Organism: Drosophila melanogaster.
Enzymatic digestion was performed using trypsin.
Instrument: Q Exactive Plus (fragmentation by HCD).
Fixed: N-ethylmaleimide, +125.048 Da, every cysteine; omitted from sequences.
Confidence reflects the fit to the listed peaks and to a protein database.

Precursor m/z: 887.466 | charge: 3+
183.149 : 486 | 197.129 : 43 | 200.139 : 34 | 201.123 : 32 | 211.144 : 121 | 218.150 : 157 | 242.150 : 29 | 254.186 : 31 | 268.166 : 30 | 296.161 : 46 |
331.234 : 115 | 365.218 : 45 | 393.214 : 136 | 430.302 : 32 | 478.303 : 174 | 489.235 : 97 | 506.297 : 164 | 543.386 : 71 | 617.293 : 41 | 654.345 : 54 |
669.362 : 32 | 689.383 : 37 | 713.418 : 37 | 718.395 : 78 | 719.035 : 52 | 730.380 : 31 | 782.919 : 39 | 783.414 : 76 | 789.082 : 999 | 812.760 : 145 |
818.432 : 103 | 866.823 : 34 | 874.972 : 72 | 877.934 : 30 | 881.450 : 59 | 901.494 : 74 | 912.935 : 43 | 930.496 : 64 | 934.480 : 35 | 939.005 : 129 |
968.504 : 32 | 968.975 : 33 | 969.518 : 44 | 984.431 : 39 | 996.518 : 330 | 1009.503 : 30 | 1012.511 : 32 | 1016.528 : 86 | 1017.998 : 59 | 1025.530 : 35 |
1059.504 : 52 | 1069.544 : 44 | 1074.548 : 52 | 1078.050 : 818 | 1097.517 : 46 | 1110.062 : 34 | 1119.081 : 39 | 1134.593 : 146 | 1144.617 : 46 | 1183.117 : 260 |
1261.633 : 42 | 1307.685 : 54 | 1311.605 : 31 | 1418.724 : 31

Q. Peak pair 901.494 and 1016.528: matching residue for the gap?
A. Taking the difference yields 115.034, in agreement with aspartate (D), residue mass 115.027.

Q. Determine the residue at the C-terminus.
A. Lysine [K].

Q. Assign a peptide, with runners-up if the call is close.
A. (pyro)-QLAPIYDQLAEKYKDNEDIVIAK
Confidence: 99%

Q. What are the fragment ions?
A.
y(20)^3 789.082
y(18)^2 1078.050
internal-PI-CO 183.149
y(17)^2 996.518
y(20)^2 1183.117
a(5) 478.303
b(5) 506.297
y(2) 218.150
y(19)^2 1134.593
y(21)^3 812.760
b(4) 393.214
y(16)^2 939.005
internal-PI 211.144
y(3) 331.234
y(14)^2 818.432
internal-PIYD 489.235
y(9) 1016.528
y(12)^2 718.395
y(8) 901.494
y(15)^2 874.972
y(5) 543.386
y(16)-NH3^2 930.496
y(11) 1307.685
y(11)^2 654.345
b(18)^2 1059.504
y(10) 1144.617
b(3) 296.161
a(4) 365.218
y(18)-NH3^2 1069.544
a(2) 197.129
internal-PIYDQ 617.293
y(13)^2 782.919
b(9) 1025.530
y(2)-H2O 200.139
b(6) 669.362
y(2)-NH3 201.123
y(4) 430.302
internal-PIYDQL 730.380
a(3) 268.166
internal-QL 242.150